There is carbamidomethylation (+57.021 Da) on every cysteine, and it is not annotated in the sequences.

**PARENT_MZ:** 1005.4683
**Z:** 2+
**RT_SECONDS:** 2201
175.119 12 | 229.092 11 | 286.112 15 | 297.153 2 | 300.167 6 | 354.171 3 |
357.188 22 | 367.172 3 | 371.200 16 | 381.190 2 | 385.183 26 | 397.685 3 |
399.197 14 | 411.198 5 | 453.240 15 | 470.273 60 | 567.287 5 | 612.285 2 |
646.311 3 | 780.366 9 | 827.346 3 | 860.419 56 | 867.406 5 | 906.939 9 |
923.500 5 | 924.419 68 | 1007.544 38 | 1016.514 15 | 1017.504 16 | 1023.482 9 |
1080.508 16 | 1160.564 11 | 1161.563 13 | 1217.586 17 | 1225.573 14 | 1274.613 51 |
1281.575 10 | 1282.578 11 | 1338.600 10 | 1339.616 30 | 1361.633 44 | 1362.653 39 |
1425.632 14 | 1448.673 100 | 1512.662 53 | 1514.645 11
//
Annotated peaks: {"175.119": "y1", "780.366": "y7", "867.406": "y8", "924.419": "y9", "1023.482": "y10", "1080.508": "y11", "1281.575": "y14", "1338.600": "y15", "1425.632": "y16", "1512.662": "y17", "399.197": "b6", "860.419": "y9-CH4SO", "1016.514": "y11-CH4SO", "1160.564": "y13-CH4SO", "1217.586": "y14-CH4SO", "1274.613": "y15-CH4SO", "1361.633": "y16-CH4SO", "1448.673": "y17-CH4SO", "381.190": "b6-H2O", "567.287": "b8-H2O", "371.200": "a6", "229.092": "internal-GGGG", "1161.563": "y13-CH4SO 13C", "1282.578": "y14 13C"}
Possible identities:
#1 LGGGGGVSSGGGSGVGSGSSNM(ox)LR	0.90
Formula: C77H132N28O33S; Calculated mass: 2008.9232 Da; Mass error: -0.6 ppm; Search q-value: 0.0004

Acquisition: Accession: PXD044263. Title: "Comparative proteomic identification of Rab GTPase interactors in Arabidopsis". The biological material was derived from Arabidopsis thaliana. The sample: strain: Col-0; material: roots; treatment: naphthyl acetic acid; dose: 5 µM; time: 3 days after treatment (17 days growth); medium: 0.3x Murashige and Skoog, 1% sucrose, liquid; extract: anti-GFP co-immunoprecipitation of crosslinked microsomes. enzyme=trypsin. Run on Q Exactive.